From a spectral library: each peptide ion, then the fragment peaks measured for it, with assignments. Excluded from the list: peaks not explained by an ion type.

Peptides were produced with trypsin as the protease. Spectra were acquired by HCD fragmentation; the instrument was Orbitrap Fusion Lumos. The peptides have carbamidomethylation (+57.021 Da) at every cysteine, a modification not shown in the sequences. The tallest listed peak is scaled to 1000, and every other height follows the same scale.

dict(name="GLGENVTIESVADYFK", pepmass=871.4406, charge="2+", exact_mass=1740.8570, msms=[(120.081,636,"immonium F"),(129.102,355,"y1-H2O"),(136.076,474,"immonium Y"),(143.118,439,"a2"),(147.113,226,"y1"),(171.113,263,"b2"),(173.129,153,"internal VT-CO"),(186.124,202,"internal NV-CO"),(187.072,403,"internal GE"),(197.129,164,"internal TI-H2O"),(201.124,280,"internal VT"),(214.119,162,"internal NV"),(215.139,188,"internal TI"),(228.134,263,"b3"),(244.093,161,"internal EN"),(294.181,286,"y2"),(301.114,289,"internal GEN"),(454.193,202,"b5-NH3"),(457.245,409,"y3"),(572.272,311,"y4"),(643.309,456,"y5"),(742.379,163,"y6"),(829.410,413,"y7"),(958.453,566,"y8"),(1071.536,460,"y9"),(1172.584,1000,"y10"),(1271.651,187,"y11")])
Conf.: near certain